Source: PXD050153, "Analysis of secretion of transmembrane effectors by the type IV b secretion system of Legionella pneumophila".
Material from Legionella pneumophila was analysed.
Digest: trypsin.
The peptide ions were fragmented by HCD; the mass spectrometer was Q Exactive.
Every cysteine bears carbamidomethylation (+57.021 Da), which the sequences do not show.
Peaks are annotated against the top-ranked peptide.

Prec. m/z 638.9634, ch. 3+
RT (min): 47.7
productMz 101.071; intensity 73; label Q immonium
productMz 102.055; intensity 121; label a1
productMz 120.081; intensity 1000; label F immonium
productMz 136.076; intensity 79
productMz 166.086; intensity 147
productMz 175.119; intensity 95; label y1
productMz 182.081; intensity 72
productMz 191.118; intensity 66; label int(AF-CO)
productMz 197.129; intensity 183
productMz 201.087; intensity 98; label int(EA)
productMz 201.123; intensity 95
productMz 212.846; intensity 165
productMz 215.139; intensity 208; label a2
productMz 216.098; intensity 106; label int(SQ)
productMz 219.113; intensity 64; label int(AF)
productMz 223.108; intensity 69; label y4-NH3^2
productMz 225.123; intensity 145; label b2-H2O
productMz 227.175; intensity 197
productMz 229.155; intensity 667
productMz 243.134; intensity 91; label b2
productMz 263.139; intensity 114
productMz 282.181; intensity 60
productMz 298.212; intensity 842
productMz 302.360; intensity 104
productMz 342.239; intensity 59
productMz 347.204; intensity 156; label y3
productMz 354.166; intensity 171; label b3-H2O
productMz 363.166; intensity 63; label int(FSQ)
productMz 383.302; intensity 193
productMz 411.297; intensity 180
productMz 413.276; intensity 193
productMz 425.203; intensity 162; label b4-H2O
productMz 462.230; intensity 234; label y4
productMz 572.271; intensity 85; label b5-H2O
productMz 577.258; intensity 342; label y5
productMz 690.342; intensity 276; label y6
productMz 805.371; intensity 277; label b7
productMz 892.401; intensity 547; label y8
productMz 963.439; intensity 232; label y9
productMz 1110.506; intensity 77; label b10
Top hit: ELEAFSQFASDLDDATR
Match confidence: almost certain, 99%
Other candidates: none found
Formula: C82H123N21O32; Theoretical neutral mass: 1913.8643 Da; Error: +2.1 ppm; Cleavages seen: 10 of 16; Protein: ATP synthase subunit alpha 2 (atpA2, Q5ZR99); Precursor neutral mass: 1913.868 Da; Stretches of unproven order: E1-L2, E3-Q7, A15-T16